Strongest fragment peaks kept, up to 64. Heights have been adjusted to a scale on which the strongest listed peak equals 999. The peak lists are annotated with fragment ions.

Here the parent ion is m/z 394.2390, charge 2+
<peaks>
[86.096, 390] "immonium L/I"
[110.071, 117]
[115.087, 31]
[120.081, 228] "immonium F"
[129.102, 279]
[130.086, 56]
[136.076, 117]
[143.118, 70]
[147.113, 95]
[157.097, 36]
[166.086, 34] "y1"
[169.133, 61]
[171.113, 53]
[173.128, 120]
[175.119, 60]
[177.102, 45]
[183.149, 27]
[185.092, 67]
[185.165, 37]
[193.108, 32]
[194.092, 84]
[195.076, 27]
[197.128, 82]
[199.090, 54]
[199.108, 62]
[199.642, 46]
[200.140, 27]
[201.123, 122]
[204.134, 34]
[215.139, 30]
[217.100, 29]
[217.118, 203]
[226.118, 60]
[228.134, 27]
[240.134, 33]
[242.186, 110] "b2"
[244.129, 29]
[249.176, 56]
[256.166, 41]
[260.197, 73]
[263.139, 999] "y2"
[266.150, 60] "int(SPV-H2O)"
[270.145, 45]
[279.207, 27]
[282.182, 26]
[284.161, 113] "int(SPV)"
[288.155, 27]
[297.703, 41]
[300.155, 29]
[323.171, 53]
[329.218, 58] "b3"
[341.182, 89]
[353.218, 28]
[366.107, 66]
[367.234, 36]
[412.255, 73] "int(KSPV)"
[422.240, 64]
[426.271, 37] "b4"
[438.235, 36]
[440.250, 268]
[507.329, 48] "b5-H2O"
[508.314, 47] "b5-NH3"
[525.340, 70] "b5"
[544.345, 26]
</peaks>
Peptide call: LKSPVPF
Posterior probability: 95%
Alternative assignments: none found
Modifications: none | Molecular formula: C39H62N8O9 | Theoretical neutral mass: 786.4640 Da | Error: -0.7 ppm | Share of listed intensity explained: 41% | Measured neutral mass: 786.463 Da | Cleavage: one end was not made by the enzyme

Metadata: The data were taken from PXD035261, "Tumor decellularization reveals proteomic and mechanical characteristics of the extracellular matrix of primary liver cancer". Source organism: Homo sapiens. Enzyme used for proteolysis: trypsin. Note that the data were acquired on Orbitrap Fusion Lumos with HCD fragmentation.